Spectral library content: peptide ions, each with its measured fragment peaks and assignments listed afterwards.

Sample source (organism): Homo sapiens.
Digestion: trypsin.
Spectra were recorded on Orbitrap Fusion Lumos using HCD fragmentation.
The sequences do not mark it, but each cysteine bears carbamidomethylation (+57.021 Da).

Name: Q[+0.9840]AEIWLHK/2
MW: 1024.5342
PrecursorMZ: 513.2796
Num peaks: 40
110.072 23 immonium H
120.082 31
129.103 100 y1-H2O
130.086 20 y1-NH3
136.077 52
147.114 47 y1
155.083 24
157.098 24
173.093 18 a2
175.121 28
183.077 21 b2-H2O
183.150 20
199.109 16
200.141 14
201.087 15 b2
226.083 14
226.157 27
227.104 19
246.183 34
251.152 17
266.162 26 y2-H2O
284.174 48 y2
312.121 17 b3-H2O
321.179 17
389.254 22
397.262 16 y3
437.231 20 int WLH
440.220 17 b7^2
502.340 16
504.276 14 precursor-H2O^2
537.244 19
547.268 19
583.341 50 y4
599.393 48
693.382 14
696.425 24 y5
764.411 15
782.378 18
798.396 17
825.474 16 y6
Match confidence: 98%

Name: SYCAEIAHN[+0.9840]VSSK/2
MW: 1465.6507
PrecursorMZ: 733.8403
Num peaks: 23
105.891 12
110.072 17 immonium H
117.673 16
129.103 21 y1-H2O
133.043 51 immonium C(cam)
136.077 21 immonium Y
147.812 17
223.110 100 a2
251.104 26 b2
265.527 18
361.118 26
411.132 23 b3
422.208 22
475.183 22
586.296 22
608.796 26 y11^2
672.334 38 y6
743.376 72 y7
856.459 35 y8
985.513 51 y9
1019.467 26
1056.544 63 y10
1216.586 36 y11
Match confidence: 90%

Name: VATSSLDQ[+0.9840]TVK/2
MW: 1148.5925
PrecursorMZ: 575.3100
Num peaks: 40
110.072 28
120.081 55
129.103 58 y1-H2O
130.087 26 y1-NH3
136.076 25
143.118 57 a2
147.113 47 y1
171.077 22
171.114 55 b2
173.129 60
175.119 54
178.321 19
185.130 30
201.124 54
213.089 25
214.121 19
215.141 32
288.205 22
414.249 47
476.273 21 y4
516.772 23 y10-H2O^2
543.300 20
551.310 33
591.308 27
604.811 21
617.313 20
690.370 20
704.391 28 y6
723.328 21
763.436 23
791.418 66 y7
819.413 29
878.449 69 y8
933.487 26
934.456 60
955.454 22
965.490 29
979.508 100 y9
1036.505 23
1050.532 27 y10
Match confidence: 95%

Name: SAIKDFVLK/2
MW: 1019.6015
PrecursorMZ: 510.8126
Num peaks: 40
120.082 38 immonium F
129.103 62 y1-H2O
130.087 30 y1-NH3
131.082 22 a2
136.077 26
147.114 50 y1
159.078 21 b2
169.135 45
175.121 11
187.146 11
197.130 100
233.167 14
242.189 10 y2-H2O
260.199 31 y2
263.105 15 int DF
296.199 10
297.202 19
312.195 24
313.196 35
343.210 11
362.174 22 int DFV
369.227 12
380.695 23
431.777 20 y7^2
467.297 14 y8^2
490.271 18 int KDFV
506.339 14 y4
515.289 14 b5
603.357 22 y5-H2O
621.367 40 y5
644.381 14
662.356 22 b6
663.331 30
684.408 10
685.416 17
731.420 9
749.462 72 y6
760.383 34
761.427 23 b7
862.549 31 y7
Match confidence: 99%

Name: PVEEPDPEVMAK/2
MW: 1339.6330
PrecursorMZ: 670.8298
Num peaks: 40
110.072 7
120.081 8
129.102 11 y1-H2O
136.076 6
147.113 10 y1
169.135 100 a2
175.120 5
197.130 43 b2
213.088 9 int PD
218.153 12 y2
223.157 8
227.105 14 int EP
229.120 7 int VE
251.151 9
259.094 7 int EE
289.165 13
326.174 62 b3
349.193 17 y3
427.224 6 a4
439.188 12 int EPDP
443.723 7 y8^2
448.263 15 y4
455.218 22 b4
457.214 9 int PEVM
528.255 12 int PEVMA
538.254 15 int PDPEV
550.218 6
649.289 5 b6-H2O
667.304 10 b6
674.360 94 y6
740.340 8
796.352 7
886.444 69 y8
893.395 11 b8
997.474 9 y9-H2O
1015.482 9 y9
1090.538 8
1126.524 10 y10-H2O
1144.531 33 y10
1243.596 12 y11
Match confidence: 99%

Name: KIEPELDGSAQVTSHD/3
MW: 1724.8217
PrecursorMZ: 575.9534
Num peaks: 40
129.104 70
136.077 70
147.115 17
185.167 45
189.090 20 int TS
200.105 22 int AQ
201.126 27 int VT
213.161 18
214.121 23
217.084 21
225.100 21 int SH
227.105 35 int EP
243.136 29 int IE
271.106 98 y2
274.191 18
299.142 22
326.150 17 int TSH
334.657 25 y6-H2O^2
358.137 59 y3
371.232 54 b3
455.218 37 int PELD
459.187 100 y4
558.256 72 y5
597.330 53 b5
668.312 19 y6-H2O
669.292 61 y6-NH3
686.313 23 y6
687.326 18
692.881 40
710.419 25 b6
748.397 28
748.896 32
757.353 26 y7
806.877 37
838.498 24
842.399 22
882.465 19 b8
951.494 33 b9-H2O
970.501 22
1046.532 19
Match confidence: 99%